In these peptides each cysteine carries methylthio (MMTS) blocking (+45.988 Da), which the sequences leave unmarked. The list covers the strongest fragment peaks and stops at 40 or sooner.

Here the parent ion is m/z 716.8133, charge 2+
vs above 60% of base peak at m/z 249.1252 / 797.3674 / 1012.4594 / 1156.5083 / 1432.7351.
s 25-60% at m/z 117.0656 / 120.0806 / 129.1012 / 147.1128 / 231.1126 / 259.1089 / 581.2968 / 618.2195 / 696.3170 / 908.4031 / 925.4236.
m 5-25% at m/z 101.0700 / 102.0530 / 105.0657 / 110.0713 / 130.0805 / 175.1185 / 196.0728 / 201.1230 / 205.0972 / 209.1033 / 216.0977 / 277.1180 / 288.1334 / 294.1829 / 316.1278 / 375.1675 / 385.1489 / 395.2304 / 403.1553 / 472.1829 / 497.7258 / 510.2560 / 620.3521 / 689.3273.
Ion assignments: 101.0700 = Imm-Q; 102.0530 = a_1; 120.0806 = Imm-F; 129.1012 = y_1-H2O; 147.1128 = y_1; 205.0972 = internal FG; 216.0977 = internal SQ; 249.1252 = a_2; 259.1089 = b_2-H2O; 277.1180 = b_2; 294.1829 = y_2; 316.1278 = b_3-H2O; 395.2304 = y_3; 403.1553 = b_4-H2O; 497.7258 = y_9-H2O++; 510.2560 = y_4; 581.2968 = y_5; 696.3170 = y_6; 797.3674 = y_7; 908.4031 = y_8-NH3; 925.4236 = y_8; 1012.4594 = y_9; 1156.5083 = y_11
Putative IDs: {"EFGSSQTDADTFK": "firm"}
Mods: none | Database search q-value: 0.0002 | Observed mass: 1431.612 Da | Stretches of unproven order: E1-F2, G3-S4

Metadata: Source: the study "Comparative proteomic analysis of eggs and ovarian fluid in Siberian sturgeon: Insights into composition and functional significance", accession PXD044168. Sample: Acipenser baerii. The sample was digested using trypsin. Measurements were performed with Orbitrap Exploris 480 as the instrument.